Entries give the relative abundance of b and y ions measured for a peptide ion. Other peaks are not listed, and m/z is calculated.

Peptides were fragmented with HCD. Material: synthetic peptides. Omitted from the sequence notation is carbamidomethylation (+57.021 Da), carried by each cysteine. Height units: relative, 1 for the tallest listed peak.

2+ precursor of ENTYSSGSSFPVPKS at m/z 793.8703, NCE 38
```
1. pk 234.145 0.206 "y2"
2. pk 244.093 0.239 "b2"
3. pk 331.198 1.000 "y3"
4. pk 345.140 0.115 "b3"
5. pk 430.266 0.042 "y4"
6. pk 527.319 0.205 "y5"
7. pk 674.387 0.058 "y6"
8. pk 761.419 0.016 "y7"
9. pk 905.473 0.035 "y9"
10. pk 992.505 0.062 "y10"
11. pk 1079.537 0.084 "y11"
12. pk 1242.600 0.026 "y12"
```

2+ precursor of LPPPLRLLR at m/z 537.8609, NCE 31
```
1. pk 175.119 0.314 "y1"
2. pk 211.144 0.239 "b2"
3. pk 432.793 0.361 "y7++"
4. pk 481.319 1.000 "y8++"
5. pk 864.578 0.483 "y7"
6. pk 900.603 0.109 "b8"
```

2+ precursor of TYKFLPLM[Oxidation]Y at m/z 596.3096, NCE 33
```
1. pk 182.081 0.280 "y1"
2. pk 265.118 0.666 "b2"
3. pk 327.186 0.008 "b5++"
4. pk 329.117 1.000 "y2"
5. pk 375.713 0.435 "b6++"
6. pk 393.213 0.144 "b3"
7. pk 432.255 0.185 "b7++"
8. pk 442.201 0.116 "y3"
9. pk 505.773 0.042 "b8++"
10. pk 539.253 0.938 "y4"
11. pk 540.282 0.522 "b4"
12. pk 652.337 0.094 "y5"
13. pk 653.366 0.934 "b5"
14. pk 750.419 0.250 "b6"
15. pk 863.503 0.858 "b7"
16. pk 927.501 0.205 "y7"
17. pk 1010.538 0.056 "b8"
18. pk 1090.564 0.020 "y8"
```

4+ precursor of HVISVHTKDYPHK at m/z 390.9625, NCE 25
```
1. pk 147.113 0.329 "y1"
2. pk 191.116 0.271 "y3++"
3. pk 237.135 0.874 "b2"
4. pk 272.648 0.751 "y4++"
5. pk 284.172 0.276 "y2"
6. pk 337.193 0.313 "b6++"
7. pk 339.854 0.440 "b9+++"
8. pk 342.510 0.314 "y8+++"
9. pk 350.219 0.238 "b3"
10. pk 381.224 1.000 "y3"
11. pk 387.716 0.119 "b7++"
12. pk 394.208 0.260 "y6++"
13. pk 426.559 0.076 "b11+++"
14. pk 437.251 0.558 "b4"
15. pk 442.238 0.131 "y11+++"
16. pk 444.732 0.292 "y7++"
17. pk 451.764 0.052 "b8++"
18. pk 472.246 0.494 "b12+++"
19. pk 509.277 0.581 "b9++"
20. pk 513.262 0.677 "y8++"
21. pk 536.319 0.204 "b5"
22. pk 544.288 0.204 "y4"
23. pk 562.796 0.146 "y9++"
24. pk 590.809 0.172 "b10++"
25. pk 606.312 0.448 "y10++"
26. pk 639.336 0.118 "b11++"
27. pk 659.315 0.157 "y5"
28. pk 662.854 0.112 "y11++"
29. pk 673.378 0.057 "b6"
30. pk 787.410 0.052 "y6"
31. pk 888.457 0.102 "y7"
```

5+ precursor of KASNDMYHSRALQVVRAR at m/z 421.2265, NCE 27
```
1. pk 175.119 0.047 "y1"
2. pk 200.139 0.012 "b2"
3. pk 246.156 0.009 "y2"
4. pk 258.624 0.008 "b5++"
5. pk 287.171 0.008 "b3"
6. pk 385.907 0.132 "y10+++"
7. pk 401.214 0.027 "b4"
8. pk 431.593 0.644 "y11+++"
9. pk 456.791 0.012 "y8++"
10. pk 485.948 1.000 "y12+++"
11. pk 516.241 0.172 "b5"
12. pk 529.628 0.269 "y13+++"
13. pk 567.970 0.152 "y14+++"
14. pk 578.357 0.013 "y10++"
15. pk 605.985 0.161 "y15+++"
16. pk 634.995 0.117 "y16+++"
17. pk 646.887 0.013 "y11++"
18. pk 647.282 0.035 "b6"
```

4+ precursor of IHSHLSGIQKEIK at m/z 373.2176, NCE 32
```
1. pk 147.113 1.000 "y1"
2. pk 238.124 0.277 "b4++"
3. pk 251.150 0.512 "b2"
4. pk 260.197 0.639 "y2"
5. pk 338.182 0.435 "b3"
6. pk 366.693 0.410 "b7++"
7. pk 379.742 0.074 "y6++"
8. pk 389.239 0.291 "y3"
9. pk 408.253 0.075 "y7++"
10. pk 413.907 0.063 "y11+++"
11. pk 451.769 0.245 "y8++"
12. pk 459.593 0.075 "y12+++"
13. pk 475.241 0.396 "b4"
14. pk 517.334 0.474 "y4"
15. pk 576.840 0.051 "y10++"
16. pk 588.325 0.095 "b5"
17. pk 645.393 0.312 "y5"
18. pk 732.379 0.391 "b7"
19. pk 758.477 0.108 "y6"
20. pk 815.499 0.205 "y7"
21. pk 902.531 0.216 "y8"
```

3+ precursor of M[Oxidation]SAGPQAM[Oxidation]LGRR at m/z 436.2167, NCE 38
```
1. pk 175.119 1.000 "y1"
2. pk 235.075 0.415 "b2"
3. pk 251.166 0.059 "y4++"
4. pk 306.112 0.124 "b3"
5. pk 324.684 0.037 "y5++"
6. pk 360.203 0.363 "y6++"
7. pk 363.133 0.025 "b4"
8. pk 388.242 0.122 "y3"
9. pk 424.232 0.427 "y7++"
10. pk 472.758 0.621 "y8++"
11. pk 501.269 0.505 "y9++"
12. pk 501.326 0.076 "y4"
13. pk 536.788 0.187 "y10++"
14. pk 580.304 0.093 "y11++"
15. pk 648.361 0.026 "y5"
16. pk 719.398 0.031 "y6"
```

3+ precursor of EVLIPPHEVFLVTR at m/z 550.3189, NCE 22
```
1. pk 175.119 0.001 "y1"
2. pk 229.118 0.029 "b2"
3. pk 276.167 0.001 "y2"
4. pk 318.197 0.001 "y5++"
5. pk 342.202 0.024 "b3"
6. pk 375.235 0.003 "y3"
7. pk 455.286 0.007 "b4"
8. pk 488.319 0.003 "y4"
9. pk 500.782 0.031 "y8++"
10. pk 549.309 0.016 "y9++"
11. pk 597.835 1.000 "y10++"
12. pk 635.388 0.005 "y5"
13. pk 654.377 0.052 "y11++"
14. pk 710.919 0.046 "y12++"
15. pk 734.456 0.003 "y6"
16. pk 760.453 0.002 "y13++"
17. pk 863.499 0.002 "y7"
18. pk 1000.557 0.001 "y8"
19. pk 1097.610 0.004 "y9"
20. pk 1194.663 0.004 "y10"
```

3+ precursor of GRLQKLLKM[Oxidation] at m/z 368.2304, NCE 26
```
1. pk 166.053 0.417 "y1"
2. pk 214.130 0.196 "b2"
3. pk 228.140 0.041 "b4++"
4. pk 260.662 0.269 "y4++"
5. pk 292.187 0.065 "b5++"
6. pk 294.148 0.525 "y2"
7. pk 324.709 0.121 "y5++"
8. pk 327.214 0.339 "b3"
9. pk 348.729 0.764 "b6++"
10. pk 405.271 0.124 "b7++"
11. pk 407.232 1.000 "y3"
12. pk 445.281 0.032 "y7++"
13. pk 455.272 0.926 "b4"
14. pk 469.319 0.403 "b8++"
15. pk 520.316 0.768 "y4"
16. pk 583.367 0.713 "b5"
17. pk 648.411 0.184 "y5"
18. pk 696.452 0.114 "b6"
19. pk 809.536 0.184 "b7"
```

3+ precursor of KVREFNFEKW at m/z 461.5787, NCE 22
```
1. pk 205.097 0.572 "y1"
2. pk 305.155 0.068 "y4++"
3. pk 333.192 0.127 "y2"
4. pk 387.716 0.082 "b6++"
5. pk 461.251 0.825 "b7++"
6. pk 525.772 0.292 "b8++"
7. pk 578.283 0.288 "y8++"
8. pk 589.819 1.000 "b9++"
9. pk 609.303 0.201 "y4"
10. pk 627.817 0.934 "y9++"
11. pk 660.383 0.047 "b5"
12. pk 723.346 0.085 "y5"
13. pk 774.426 0.051 "b6"
14. pk 1050.537 0.220 "b8"
```